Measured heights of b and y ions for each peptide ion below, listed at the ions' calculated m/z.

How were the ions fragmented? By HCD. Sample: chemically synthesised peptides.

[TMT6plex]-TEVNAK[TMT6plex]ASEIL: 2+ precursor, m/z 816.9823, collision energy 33
245.1860, 1 = y2
331.2179, 9 = b1
460.2605, 16 = b2
461.2606, 2 = y4
551.3370, 16 = b6²⁺
559.3289, 9 = b3
586.8556, 19 = b7²⁺
587.3557, 8 = y9²⁺
630.3716, 15 = b8²⁺
673.3718, 7 = b4
694.8929, 100 = b9²⁺
744.4089, 4 = b5
751.4349, 73 = b10²⁺
889.5556, 5 = y6
960.5927, 4 = y7
1074.6356, 7 = y8
1172.7040, 1 = b7
1173.7041, 7 = y9
1302.7467, 5 = y10

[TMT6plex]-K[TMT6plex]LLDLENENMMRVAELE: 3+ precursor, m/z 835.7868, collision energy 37
148.0604, 7 = y1
261.1445, 6 = y2
294.2177, 10 = b1²⁺
350.7597, 13 = b2²⁺
407.3018, 11 = b3²⁺
464.8152, 100 = b4²⁺
521.3572, 10 = b5²⁺
585.8785, 19 = b6²⁺
587.4281, 5 = b1
642.9000, 14 = b7²⁺
700.5121, 3 = b2
707.4213, 12 = b8²⁺
716.3937, 2 = y6
764.4427, 14 = b9²⁺
813.5963, 1 = b3
829.9630, 5 = b10²⁺
847.4342, 5 = y7
895.4833, 2 = b11²⁺
928.6232, 7 = b4
973.5338, 1 = b12²⁺
978.4747, 4 = y8
1041.7073, 1 = b5
1092.5176, 8 = y9
1123.1079, 6 = b15²⁺
1170.7499, 2 = b6
1221.5602, 4 = y10
1335.6031, 7 = y11
1464.6458, 3 = y12
1577.7299, 4 = y13
1692.7567, 1 = y14

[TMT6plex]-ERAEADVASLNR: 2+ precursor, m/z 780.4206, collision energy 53
175.1190, 56 = y1
289.1619, 8 = y2
359.2128, 27 = b1
402.2459, 10 = y3
451.2325, 100 = b6²⁺
489.2780, 3 = y4
500.7667, 5 = b7²⁺
515.3139, 9 = b2
536.2852, 2 = b8²⁺
560.3151, 3 = y5
659.3835, 12 = y6
715.3936, 8 = b4
786.4307, 4 = b5
845.4476, 2 = y8
901.4577, 25 = b6
1000.5261, 2 = b7

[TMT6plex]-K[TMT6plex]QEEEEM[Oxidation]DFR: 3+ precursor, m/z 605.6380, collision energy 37
175.1190, 9 = y1
294.2177, 4 = b1²⁺
322.1874, 100 = y2
358.2470, 3 = b2²⁺
422.7683, 8 = b3²⁺
437.2143, 1 = y3
487.2896, 8 = b4²⁺
551.8109, 12 = b5²⁺
587.4281, 2 = b1
616.3322, 18 = b6²⁺
689.8499, 1 = b7²⁺
747.3633, 16 = b8²⁺
820.8975, 2 = b9²⁺

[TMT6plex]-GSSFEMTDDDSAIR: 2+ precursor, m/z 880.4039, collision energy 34
175.1190, 46 = y1
287.1917, 13 = b1
288.2030, 4 = y2
359.2401, 2 = y3
374.2237, 12 = b2
446.2722, 100 = y4
461.2557, 13 = b3
561.2991, 52 = y5
608.3242, 15 = b4
676.3260, 43 = y6
737.3668, 50 = b5
791.3530, 4 = y7
868.4072, 28 = b6
892.4007, 8 = y8
969.4549, 11 = b7
1023.4412, 18 = y9
1084.4818, 27 = b8
1152.4838, 8 = y10
1199.5088, 28 = b9
1299.5521, 4 = y11
1314.5358, 36 = b10
1386.5842, 6 = y12
1401.5677, 8 = b11
1472.6049, 11 = b12
1473.6162, 8 = y13

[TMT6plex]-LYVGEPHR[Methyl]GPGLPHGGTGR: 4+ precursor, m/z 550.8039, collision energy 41
175.1190, 20 = y1
232.1404, 2 = y2
292.6486, 37 = y6²⁺
333.1881, 6 = y3
341.1750, 13 = y7²⁺
343.2543, 56 = b1
390.2096, 11 = y4
399.2310, 3 = b8³⁺
418.2382, 2 = b9³⁺
447.2310, 100 = y5
469.5963, 9 = b11³⁺
470.5885, 3 = y14³⁺
506.3176, 39 = b2
507.2909, 3 = b12³⁺
513.2845, 3 = b7²⁺
584.2899, 38 = y6
588.3232, 8 = y12²⁺
598.3429, 10 = b8²⁺
605.3860, 31 = b3
626.8536, 8 = b9²⁺
656.8527, 6 = y13²⁺
662.4075, 44 = b4
675.3800, 2 = b10²⁺
681.3427, 20 = y7
703.8907, 51 = b11²⁺
705.3791, 24 = y14²⁺
760.4328, 27 = b12²⁺
791.4501, 59 = b5
798.4111, 14 = y16²⁺
847.9453, 6 = y17²⁺
888.5028, 7 = b6
929.4770, 7 = y18²⁺
1005.5225, 3 = y11
1025.5618, 7 = b7
1349.7527, 5 = b10

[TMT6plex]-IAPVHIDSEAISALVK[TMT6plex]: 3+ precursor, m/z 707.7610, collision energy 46
343.2543, 33 = b1
374.2394, 45 = b5²⁺
376.2757, 55 = y1
414.2914, 36 = b2
430.2943, 1 = y6²⁺
430.7814, 6 = b6²⁺
475.3441, 18 = y2
488.2949, 27 = b7²⁺
511.3441, 16 = b3
531.8109, 7 = b8²⁺
588.4282, 10 = y3
596.3322, 5 = b9²⁺
610.4125, 100 = b4
631.8508, 2 = b10²⁺
659.4653, 7 = y4
746.4974, 13 = y5
747.4715, 12 = b5
767.4274, 6 = b13²⁺
859.5814, 3 = y6
930.6185, 3 = y7

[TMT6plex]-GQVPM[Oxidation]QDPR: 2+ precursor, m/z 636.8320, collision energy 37
175.1190, 9 = y1
272.1717, 100 = y2
287.1917, 1 = b1
415.2502, 11 = b2
514.3187, 23 = b3
986.4724, 1 = y8
1001.4924, 8 = b7

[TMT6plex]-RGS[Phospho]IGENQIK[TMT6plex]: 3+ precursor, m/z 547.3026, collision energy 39
193.6393, 4 = b1²⁺
222.1500, 10 = b2²⁺
305.6492, 14 = b3²⁺
376.2757, 100 = y1
386.2713, 5 = b1
390.7020, 7 = b5²⁺
443.2928, 3 = b2
455.2233, 10 = b6²⁺
489.3598, 51 = y2
512.2448, 9 = b7²⁺
576.2740, 7 = b8²⁺
617.4184, 16 = y3
731.4613, 14 = y4
860.5039, 3 = y5
917.5254, 7 = y6
1030.6094, 2 = y7

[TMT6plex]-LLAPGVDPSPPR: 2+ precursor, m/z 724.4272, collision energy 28
343.2543, 9 = b1
369.2245, 3 = y3
456.3383, 10 = b2
527.3754, 22 = b3
553.3093, 100 = y5
780.5181, 2 = b6
895.5450, 61 = b7
921.4789, 9 = y9
992.5160, 4 = y10
1079.6299, 2 = b9
1105.6000, 4 = y11